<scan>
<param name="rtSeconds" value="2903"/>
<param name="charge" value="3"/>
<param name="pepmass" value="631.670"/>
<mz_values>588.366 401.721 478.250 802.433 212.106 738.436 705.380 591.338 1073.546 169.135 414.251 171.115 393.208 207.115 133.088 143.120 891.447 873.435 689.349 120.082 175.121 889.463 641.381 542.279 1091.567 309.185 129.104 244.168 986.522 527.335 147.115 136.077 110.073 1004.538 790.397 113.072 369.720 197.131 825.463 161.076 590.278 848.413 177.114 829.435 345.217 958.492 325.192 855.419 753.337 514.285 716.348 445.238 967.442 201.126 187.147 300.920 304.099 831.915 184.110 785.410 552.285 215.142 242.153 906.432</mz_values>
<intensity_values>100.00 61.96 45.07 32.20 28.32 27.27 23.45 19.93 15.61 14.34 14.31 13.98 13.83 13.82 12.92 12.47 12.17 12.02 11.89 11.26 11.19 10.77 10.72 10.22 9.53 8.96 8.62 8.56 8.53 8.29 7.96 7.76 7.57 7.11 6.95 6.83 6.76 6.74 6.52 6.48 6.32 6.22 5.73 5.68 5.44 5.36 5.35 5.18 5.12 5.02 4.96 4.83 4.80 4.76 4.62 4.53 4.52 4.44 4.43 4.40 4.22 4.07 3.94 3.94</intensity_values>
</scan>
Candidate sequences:
* VAAYHFTTLSPNIGM[Oxidation]VR 0.99
Matched intensity: 66%; Cleavages seen: 12 of 16
Explained peaks:
ion	m/z
H immonium	110.073
F immonium	120.082
Y immonium	136.077
a2	143.120
b2	171.115
y1	175.121
int(PN-CO)	184.110
int(TL-CO)	187.147
int(TL-H2O)	197.131
int(LS)	201.126
int(PN)	212.106
int(TL)	215.142
b3	242.153
int(PNI)	325.192
y7-CH4SO++	369.720
y7-NH3++	393.208
y7++	401.721
y4-CH4SO	414.251
y8++	445.238
y4	478.250
a5	514.285
y5-CH4SO	527.335
b5	542.279
y5	591.338
y6-CH4SO	641.381
b6	689.349
y6	705.380
y7-CH4SO	738.436
y7-NH3	785.410
b7	790.397
y7	802.433
y8-CH4SO	825.463
b8-H2O	873.435
y8	889.463
b8	891.447
b9-H2O	986.522
b9	1004.538
b10-H2O	1073.546
b10	1091.567

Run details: Recorded for this sample: material: bacterial cells; medium: meat simulation medium; time: exponential growth phase. The proteins had been digested by trypsin. Instrument and fragmentation method: Q Exactive HF-X, HCD.